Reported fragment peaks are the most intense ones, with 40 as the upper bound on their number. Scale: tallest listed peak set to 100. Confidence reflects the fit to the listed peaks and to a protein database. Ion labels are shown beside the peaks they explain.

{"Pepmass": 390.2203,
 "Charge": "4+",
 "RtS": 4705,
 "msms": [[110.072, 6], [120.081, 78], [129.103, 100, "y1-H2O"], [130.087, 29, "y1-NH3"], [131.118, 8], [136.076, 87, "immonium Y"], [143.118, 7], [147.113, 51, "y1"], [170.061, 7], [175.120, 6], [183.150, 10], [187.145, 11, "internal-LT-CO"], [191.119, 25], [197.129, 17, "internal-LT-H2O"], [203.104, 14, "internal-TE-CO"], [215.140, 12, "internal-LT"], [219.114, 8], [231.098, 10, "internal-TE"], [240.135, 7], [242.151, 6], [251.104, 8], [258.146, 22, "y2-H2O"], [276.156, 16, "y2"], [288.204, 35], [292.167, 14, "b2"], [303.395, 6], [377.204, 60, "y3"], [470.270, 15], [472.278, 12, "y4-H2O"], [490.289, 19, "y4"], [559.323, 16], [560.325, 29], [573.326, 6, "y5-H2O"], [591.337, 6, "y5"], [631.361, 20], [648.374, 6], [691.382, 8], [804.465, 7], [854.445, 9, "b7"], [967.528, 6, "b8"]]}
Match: YKVKDYGLTLTEK [almost certain]
Modifications: none; Theoretical neutral mass: 1556.8450 Da; Error: +4.5 ppm; Intensity explained: 61%; Cleavages seen: 7 of 12; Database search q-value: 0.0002; Protein's organism: Drosophila melanogaster; Neutral mass: 1556.852 Da; Stretches of unproven order: Y1-K2, V3-G7

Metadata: Material from Drosophila melanogaster was analysed. The study maps mitochondrial protein methylation in Drosophila larvae using stable isotope labelling of amino acids in flies (methyl-SILAF) on holidic food. These runs appear to test whether folate species contribute methyl groups to proteins: larvae were fed heavy-labelled serine and total lysates were compared with a background run. Proteolysis: trypsin. Spectra were acquired by HCD fragmentation.